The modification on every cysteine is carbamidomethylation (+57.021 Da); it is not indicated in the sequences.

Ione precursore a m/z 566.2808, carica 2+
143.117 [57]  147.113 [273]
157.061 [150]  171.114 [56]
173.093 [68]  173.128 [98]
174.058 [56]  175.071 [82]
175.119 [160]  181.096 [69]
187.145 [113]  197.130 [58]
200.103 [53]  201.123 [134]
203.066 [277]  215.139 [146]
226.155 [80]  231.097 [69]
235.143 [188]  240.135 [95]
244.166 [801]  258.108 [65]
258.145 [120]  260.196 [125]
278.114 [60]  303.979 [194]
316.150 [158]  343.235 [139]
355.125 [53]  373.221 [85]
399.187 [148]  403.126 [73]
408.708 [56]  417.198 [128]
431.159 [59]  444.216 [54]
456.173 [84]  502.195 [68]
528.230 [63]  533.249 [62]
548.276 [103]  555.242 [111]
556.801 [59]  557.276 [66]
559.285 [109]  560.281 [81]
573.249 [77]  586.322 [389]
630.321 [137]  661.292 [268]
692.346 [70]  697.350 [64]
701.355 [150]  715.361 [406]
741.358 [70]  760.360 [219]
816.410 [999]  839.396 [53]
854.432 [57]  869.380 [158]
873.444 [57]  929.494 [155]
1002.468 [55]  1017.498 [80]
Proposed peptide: SDITEGADVPK
Confidence in the match: firm, 99%
Competing matches: -
PTMs: none
Calculated mass: 1130.5455 Da
Mass error: +1.3 ppm
Bonds covered: 7 of 10
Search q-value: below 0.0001
Source protein: Integrator complex subunit 12 (INTS12, Q32LL5)
Position in protein: 106-116
Neutral mass: 1130.547 Da
Assigned peaks:
147.113	y1
175.071	a2
187.145	internal-IT-28
197.130	internal-VP
203.066	b2
215.139	internal-IT
226.155	y2-18
231.097	internal-TE
244.166	y2
258.108	internal-EGA
316.150	b3
343.235	y3
399.187	b4-18
408.708	y8(2+)
417.198	b4
528.230	b5-18
557.276	precursor-18(2+)
586.322	y6
697.350	y7-18
715.361	y7
816.410	y8
929.494	y9
Looks chimeric with: LGSLVENNER [z=2] - b2 171.114, y1 175.119, b3 258.145, y5 661.292, y6 760.360, y7 873.444, y9 1017.498

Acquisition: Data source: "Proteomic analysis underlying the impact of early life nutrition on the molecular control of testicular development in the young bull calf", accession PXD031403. The sample was prepared from Bos taurus. Sample conditions: material: testes parenchyma. Protease used: trypsin. Which instrument and fragmentation? Q Exactive and HCD.